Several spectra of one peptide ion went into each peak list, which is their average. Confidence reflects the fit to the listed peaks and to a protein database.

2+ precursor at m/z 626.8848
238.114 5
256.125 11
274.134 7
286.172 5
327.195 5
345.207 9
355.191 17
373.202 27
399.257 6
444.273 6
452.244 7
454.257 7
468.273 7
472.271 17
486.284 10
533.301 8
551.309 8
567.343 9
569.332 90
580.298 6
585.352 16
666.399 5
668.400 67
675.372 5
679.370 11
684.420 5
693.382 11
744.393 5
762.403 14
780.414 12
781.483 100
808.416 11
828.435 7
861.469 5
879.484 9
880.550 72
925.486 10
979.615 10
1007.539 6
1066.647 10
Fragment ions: {"y5": 569.332, "y6 +V": 668.400, "y8 +VI": 880.550, "y9 +V": 979.615, "y10 +S": 1066.647, "b3 +VSS": 274.134, "b4 +V": 373.202, "b5 +V": 472.271, "b6 +I": 585.352, "b7 +V": 684.420, "b3-H2O": 256.125, "b4-H2O": 355.191, "b5-H2O": 454.257, "b6-H2O": 567.343, "a4": 345.207, "a5": 444.273, "internal-SVV": 286.172, "internal-SVVI": 399.257}
Rank 1: VSSVVIVPSLPR
Posterior probability: 99%
Molecular formula: C57H101N15O16; Theoretical neutral mass: 1251.7551 Da; Backbone bonds with an ion: 6 of 11; Order taken from the database: V1-S2, P8-R12

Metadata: Taxon: Zea mays. Peptide fragmentation: CID.